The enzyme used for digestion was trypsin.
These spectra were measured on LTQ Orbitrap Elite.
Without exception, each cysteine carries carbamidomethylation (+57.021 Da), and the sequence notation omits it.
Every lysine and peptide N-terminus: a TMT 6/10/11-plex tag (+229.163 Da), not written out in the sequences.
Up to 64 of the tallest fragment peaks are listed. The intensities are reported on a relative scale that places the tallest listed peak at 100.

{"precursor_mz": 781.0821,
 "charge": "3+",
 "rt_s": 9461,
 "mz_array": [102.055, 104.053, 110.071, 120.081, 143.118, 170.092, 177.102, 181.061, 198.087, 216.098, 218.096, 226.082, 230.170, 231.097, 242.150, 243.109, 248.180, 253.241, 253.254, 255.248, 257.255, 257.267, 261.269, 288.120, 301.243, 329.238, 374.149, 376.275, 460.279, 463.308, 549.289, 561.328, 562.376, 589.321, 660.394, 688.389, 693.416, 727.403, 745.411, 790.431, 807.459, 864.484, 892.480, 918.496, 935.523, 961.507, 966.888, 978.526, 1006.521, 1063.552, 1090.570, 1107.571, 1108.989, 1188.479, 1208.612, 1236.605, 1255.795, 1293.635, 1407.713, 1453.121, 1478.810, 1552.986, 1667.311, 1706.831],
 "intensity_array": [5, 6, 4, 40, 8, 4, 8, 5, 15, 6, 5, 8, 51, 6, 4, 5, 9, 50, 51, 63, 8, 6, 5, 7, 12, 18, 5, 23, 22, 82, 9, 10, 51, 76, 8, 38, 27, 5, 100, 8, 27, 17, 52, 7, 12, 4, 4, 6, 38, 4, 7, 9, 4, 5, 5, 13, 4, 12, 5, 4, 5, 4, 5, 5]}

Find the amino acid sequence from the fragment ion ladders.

Given a precursor m/z of 781.0821 and a charge of 3+, the neutral mass equals 2340.224 Da.

y ions in order from the C-terminus, measured from water plus a proton (19.018):
y1 376.275: +357.257 = K(+229.16)
y2 463.308: +87.033 = S
y3 562.376: +99.068 = V
y4 693.416: +131.040 = M
y5 807.459: +114.043 = N
y6 935.523: +128.064 = Q
Beyond the last y ion, up to the whole peptide (MH+): 1405.71 = unidentified residues

For the b series, read from the N-terminus and start from a proton (1.007):
b1 329.238: +328.231 = V with the terminal +229.16
b2 460.279: +131.041 = M
b3 589.321: +129.042 = E
b4 688.389: +99.068 = V
b5 745.411: +57.022 = G
b6 892.480: +147.069 = F
b7 1006.521: +114.041 = N
b8 1107.571: +101.050 = T
b9 1236.605: +129.034 = E
b10 1293.635: +57.030 = G

Between the cleavages of b 1293.635 and y 935.523, by the precursor mass: 113.08 = L/I

The matched peptide is VMEVGFNTEGLQNMVSK, calculated mass 2340.222 Da. The ladders do not distinguish L from I.

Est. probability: 99%
Peak annotations:
745.41 b5
463.31 y2
589.32 b3
892.48 b6
562.38 y3
230.17 cleaved tag
120.08 imm. F
1006.52 b7
688.39 b4
807.46 y5
693.42 y4
376.28 y1
460.28 b2
329.24 b1
864.48 a6
198.09 internal-NT-H2O
1236.61 b9
301.24 a1
935.52 y6
1293.64 b10
561.33 a3
1107.57 b8
790.43 y5-NH3
660.39 a4
918.50 y6-NH3
288.12 internal-TEG
978.53 a7
231.10 internal-TE
104.05 imm. M
216.10 internal-NT
1208.61 a9
727.40 b5-H2O
243.11 internal-QN
102.06 imm. E
374.15 internal-QNM
242.15 internal-LQ